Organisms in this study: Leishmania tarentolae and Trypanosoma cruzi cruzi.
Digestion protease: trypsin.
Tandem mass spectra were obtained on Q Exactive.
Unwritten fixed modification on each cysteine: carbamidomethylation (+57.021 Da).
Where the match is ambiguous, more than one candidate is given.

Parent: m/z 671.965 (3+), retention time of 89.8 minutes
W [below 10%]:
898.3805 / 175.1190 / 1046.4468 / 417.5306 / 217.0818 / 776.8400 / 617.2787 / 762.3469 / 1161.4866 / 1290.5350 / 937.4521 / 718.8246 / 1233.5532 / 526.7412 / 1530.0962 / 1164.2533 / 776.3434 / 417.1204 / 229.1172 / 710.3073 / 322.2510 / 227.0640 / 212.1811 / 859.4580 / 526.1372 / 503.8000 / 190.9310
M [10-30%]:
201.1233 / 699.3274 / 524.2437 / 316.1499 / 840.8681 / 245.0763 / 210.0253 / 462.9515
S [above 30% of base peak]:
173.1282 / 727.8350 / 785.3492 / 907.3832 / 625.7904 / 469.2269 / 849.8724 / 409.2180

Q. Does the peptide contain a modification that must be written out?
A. Yes, the peptide bears deamidation on N5.

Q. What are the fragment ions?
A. 175.1190 (y1) | 409.2180 (y3) | 524.2437 (y4) | 710.3073 (y6) | 937.4521 (y8) | 469.2269 (y8^2+) | 526.7412 (y9^2+) | 625.7904 (y11^2+) | 699.3274 (y12^2+) | 727.8350 (y13^2+) | 785.3492 (y14^2+) | 849.8724 (y15^2+) | 907.3832 (y16^2+) | 201.1233 (b2) | 316.1499 (b3) | 1233.5532 (y11-NH3) | 617.2787 (y11-NH3^2+) | 718.8246 (y13-H2O^2+) | 776.3434 (y14-H2O^2+) | 776.8400 (y14-NH3^2+) | 840.8681 (y15-H2O^2+) | 898.3805 (y16-H2O^2+) | 173.1282 (a2) | 217.0818 (int(TD)) | 227.0640 (int(DE-H2O)) | 229.1172 (int(LD)) | 245.0763 (int(DE))

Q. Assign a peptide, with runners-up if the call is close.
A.
1. SLDEN(+0.98)GFPTDARADDYAR (confidence 0.99)